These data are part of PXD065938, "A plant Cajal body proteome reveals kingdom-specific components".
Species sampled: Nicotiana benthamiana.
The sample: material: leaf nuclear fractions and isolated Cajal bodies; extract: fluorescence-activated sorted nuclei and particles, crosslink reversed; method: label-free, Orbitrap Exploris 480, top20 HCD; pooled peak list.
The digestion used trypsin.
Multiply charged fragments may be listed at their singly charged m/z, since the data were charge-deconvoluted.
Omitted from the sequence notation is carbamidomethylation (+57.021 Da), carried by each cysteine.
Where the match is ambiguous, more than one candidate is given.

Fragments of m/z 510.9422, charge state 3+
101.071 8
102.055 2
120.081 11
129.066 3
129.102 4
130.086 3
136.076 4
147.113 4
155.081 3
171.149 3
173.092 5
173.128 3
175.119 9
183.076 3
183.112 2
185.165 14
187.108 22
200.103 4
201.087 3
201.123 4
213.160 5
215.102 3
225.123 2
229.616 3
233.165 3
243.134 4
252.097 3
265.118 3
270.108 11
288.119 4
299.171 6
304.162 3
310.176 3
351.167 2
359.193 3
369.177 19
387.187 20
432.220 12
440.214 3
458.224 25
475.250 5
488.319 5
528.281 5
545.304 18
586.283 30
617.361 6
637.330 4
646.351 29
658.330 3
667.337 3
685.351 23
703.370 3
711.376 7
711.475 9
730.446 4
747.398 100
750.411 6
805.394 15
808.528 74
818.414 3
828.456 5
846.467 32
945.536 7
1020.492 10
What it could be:
1) (ac)-ASSVAQVVTTLQER [fairly confident]
Modifications: acetylation on the N-terminus
Chemical formula: C64H111N19O24
Error: -0.1 ppm
Backbone bonds with an ion: 12 of 13
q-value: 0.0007
Explained peaks:
mz,ion
175.119,y1
304.162,y2
432.220,y3
545.304,y4
646.351,y5
747.398,y6
846.467,y7
945.536,y8
201.087,b2
288.119,b3
387.187,b4
458.224,b5
586.283,b6
685.351,b7
528.281,y4-NH3
828.456,y7-H2O
183.076,b2-H2O
270.108,b3-H2O
369.177,b4-H2O
440.214,b5-H2O
667.337,b7-H2O
173.092,a2
359.193,a4
173.128,int(VT-CO)
183.112,int(VT-H2O)
187.108,int(SV)
200.103,int(AQ)
201.123,int(VT)
299.171,int(VAQ)
101.071,imm(Q)
102.055,imm(E)